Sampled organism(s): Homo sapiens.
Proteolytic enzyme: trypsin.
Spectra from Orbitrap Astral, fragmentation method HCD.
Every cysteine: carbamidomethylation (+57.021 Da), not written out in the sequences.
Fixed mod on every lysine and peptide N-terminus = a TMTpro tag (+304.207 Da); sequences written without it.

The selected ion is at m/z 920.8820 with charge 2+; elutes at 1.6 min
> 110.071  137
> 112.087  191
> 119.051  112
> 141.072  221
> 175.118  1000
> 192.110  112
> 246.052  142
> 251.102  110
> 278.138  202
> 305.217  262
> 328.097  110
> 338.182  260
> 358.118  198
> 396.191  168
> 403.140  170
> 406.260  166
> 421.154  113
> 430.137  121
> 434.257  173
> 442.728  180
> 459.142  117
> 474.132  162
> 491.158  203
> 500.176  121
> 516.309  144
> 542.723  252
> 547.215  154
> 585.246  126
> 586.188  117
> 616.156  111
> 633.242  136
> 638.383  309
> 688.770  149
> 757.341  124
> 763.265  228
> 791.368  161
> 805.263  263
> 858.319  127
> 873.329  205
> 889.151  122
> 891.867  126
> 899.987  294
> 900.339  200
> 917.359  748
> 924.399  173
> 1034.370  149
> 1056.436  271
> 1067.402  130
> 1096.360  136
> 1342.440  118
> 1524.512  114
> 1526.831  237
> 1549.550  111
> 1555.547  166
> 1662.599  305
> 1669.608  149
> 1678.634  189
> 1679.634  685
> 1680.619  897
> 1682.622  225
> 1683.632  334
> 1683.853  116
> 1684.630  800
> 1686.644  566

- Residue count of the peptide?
  12 residues.

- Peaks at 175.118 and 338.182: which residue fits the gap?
  The separation is 163.064, consistent with tyrosine (Y) at residue mass 163.063.

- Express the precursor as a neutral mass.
  The value is 1839.749 Da, the product of (m/z − 1.00728) and 2.

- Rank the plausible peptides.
  ECSQDCATCSYR
Match confidence: 99%
Next best: -

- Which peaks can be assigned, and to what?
  y(1) (175.118), y(2) (338.182), y(4) (585.246), y(7) (917.359), b(1) (434.257), b(5) (924.399), y(7)-NH3 (900.339), b(4)-H2O (791.368), b(6)-NH3 (1067.402), a(1) (406.260), internal CSQD (491.158), Imm-R-NH3 (112.087)

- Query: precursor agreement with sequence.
  The calculated m/z equals 920.8828; accordingly, the error equals -0.9 ppm.

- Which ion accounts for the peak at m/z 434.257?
  m/z 434.257 represents b(1), namely the first residue (E), charge 1+.